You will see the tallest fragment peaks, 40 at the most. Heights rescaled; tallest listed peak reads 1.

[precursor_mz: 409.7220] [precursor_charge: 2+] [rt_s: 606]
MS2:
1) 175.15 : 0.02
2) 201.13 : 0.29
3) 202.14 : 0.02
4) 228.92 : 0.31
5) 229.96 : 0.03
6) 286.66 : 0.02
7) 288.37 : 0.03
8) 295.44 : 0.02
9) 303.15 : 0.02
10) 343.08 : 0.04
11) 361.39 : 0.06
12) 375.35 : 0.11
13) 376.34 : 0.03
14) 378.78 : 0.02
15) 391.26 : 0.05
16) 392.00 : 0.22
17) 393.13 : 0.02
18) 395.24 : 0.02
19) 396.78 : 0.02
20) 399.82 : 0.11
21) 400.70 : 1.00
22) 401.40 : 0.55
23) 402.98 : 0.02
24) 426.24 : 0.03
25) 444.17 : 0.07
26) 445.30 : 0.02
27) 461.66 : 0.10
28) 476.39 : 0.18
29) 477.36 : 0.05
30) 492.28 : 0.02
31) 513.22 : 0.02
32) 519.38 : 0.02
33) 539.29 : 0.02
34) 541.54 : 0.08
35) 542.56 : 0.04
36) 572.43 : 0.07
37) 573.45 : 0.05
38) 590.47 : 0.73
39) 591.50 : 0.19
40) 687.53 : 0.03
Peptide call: DLNTSIR
Estimated confidence: very high
Modifications: none
Chemical formula: C33H59N11O13
Calculated monoisotopic mass: 817.4294 Da
Share of listed intensity explained: 66%
Bonds covered: 4 of 6
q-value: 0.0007
Neutral mass: 817.429 Da
Annotated peaks: 201.13 is a2+, 228.92 is b2+, 288.37 is y2+, 375.35 is y3+, 376.34 is y3+ isotope, 400.70 is precursor-H2O++, 426.24 is b4-H2O+, 444.17 is b4+, 445.30 is b4+ isotope, 476.39 is y4+, 477.36 is y4+ isotope, 572.43 is y5-H2O+, 590.47 is y5+, 591.50 is y5+ isotope

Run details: Digestion: trypsin. Data acquired on LTQ Orbitrap. Low-resolution MS/MS; allow 0.5 m/z on fragment masses.